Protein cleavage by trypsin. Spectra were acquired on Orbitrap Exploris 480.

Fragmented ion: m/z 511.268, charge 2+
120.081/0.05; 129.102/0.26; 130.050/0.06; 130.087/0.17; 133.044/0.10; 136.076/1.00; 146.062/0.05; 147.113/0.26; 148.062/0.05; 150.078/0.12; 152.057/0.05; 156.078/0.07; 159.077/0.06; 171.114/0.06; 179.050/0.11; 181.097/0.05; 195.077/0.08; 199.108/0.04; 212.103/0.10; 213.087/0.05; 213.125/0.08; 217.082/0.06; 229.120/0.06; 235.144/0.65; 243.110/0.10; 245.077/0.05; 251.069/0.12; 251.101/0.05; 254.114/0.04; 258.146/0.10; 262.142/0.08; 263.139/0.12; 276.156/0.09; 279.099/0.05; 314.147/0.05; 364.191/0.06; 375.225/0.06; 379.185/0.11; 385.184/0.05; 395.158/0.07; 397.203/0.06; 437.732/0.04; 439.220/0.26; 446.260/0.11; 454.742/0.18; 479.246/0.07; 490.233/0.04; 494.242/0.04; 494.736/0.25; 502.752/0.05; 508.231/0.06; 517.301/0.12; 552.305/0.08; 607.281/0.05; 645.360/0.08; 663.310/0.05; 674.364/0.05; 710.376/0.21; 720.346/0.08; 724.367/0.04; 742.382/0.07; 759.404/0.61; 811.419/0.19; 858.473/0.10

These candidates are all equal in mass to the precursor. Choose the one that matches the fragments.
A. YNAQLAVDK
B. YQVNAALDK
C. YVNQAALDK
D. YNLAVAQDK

The peptide is YVNQAALDK (C).

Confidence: very strong, 99%
Interpreted peaks: 136.076 Imm-Y; 235.144 a(2); 759.404 y(7); 129.102 y(1)-18; 147.113 y(1); 130.087 y(1)-17; 263.139 b(2); 517.301 y(5); 446.260 y(4); 858.473 y(8); 243.110 int. NQ; 645.360 y(6); 262.142 y(2); 742.382 b(7)-18; 375.225 y(3); 229.120 int. LD; 502.752 p-17^2; 385.184 int. NQAA; 314.147 int. NQA